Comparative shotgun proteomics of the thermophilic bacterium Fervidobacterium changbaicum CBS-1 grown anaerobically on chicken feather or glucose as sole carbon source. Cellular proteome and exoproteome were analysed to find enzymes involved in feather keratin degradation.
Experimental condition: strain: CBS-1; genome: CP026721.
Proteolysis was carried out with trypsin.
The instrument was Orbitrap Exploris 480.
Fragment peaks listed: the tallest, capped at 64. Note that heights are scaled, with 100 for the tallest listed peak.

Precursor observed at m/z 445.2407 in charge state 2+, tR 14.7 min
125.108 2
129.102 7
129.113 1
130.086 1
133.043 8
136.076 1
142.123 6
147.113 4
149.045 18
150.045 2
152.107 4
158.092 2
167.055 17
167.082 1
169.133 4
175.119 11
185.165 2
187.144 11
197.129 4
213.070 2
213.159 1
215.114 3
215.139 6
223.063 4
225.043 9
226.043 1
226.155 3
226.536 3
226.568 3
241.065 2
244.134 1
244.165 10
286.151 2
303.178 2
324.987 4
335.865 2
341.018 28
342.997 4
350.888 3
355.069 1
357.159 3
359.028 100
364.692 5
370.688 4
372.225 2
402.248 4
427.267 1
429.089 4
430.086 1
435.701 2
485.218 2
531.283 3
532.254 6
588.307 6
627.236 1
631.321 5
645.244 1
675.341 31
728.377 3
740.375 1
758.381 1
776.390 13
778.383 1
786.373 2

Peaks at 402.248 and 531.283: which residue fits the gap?
Between the peaks lies a gap of 129.035, matching glutamate (E), for which the residue mass is 129.043.

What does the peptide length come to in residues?
The peptide is 8 residues long.

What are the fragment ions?
175.12 y1 +R; 303.18 y2 +Q; 402.25 y3 +V; 531.28 y4 +E; 588.31 y5 +G; 675.34 y6 +S; 776.39 y7 +T; 215.14 b2 +LT; 158.09 y1-NH3; 286.15 y2-NH3; 758.38 y7-H2O; 197.13 b2-H2O; 187.14 a2; 129.11 imm(R)

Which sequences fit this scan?
LTSGEVQR (prob. 99%)
Likely co-fragmented peptide: C(cam)PVC(cam)GAPK, 2+, precursor 444.71. Ions: 147.11 y1; 244.17 y2; 357.16 b3; 372.23 y4; 532.25 y5; 631.32 y6; 645.24 b6; 728.38 y7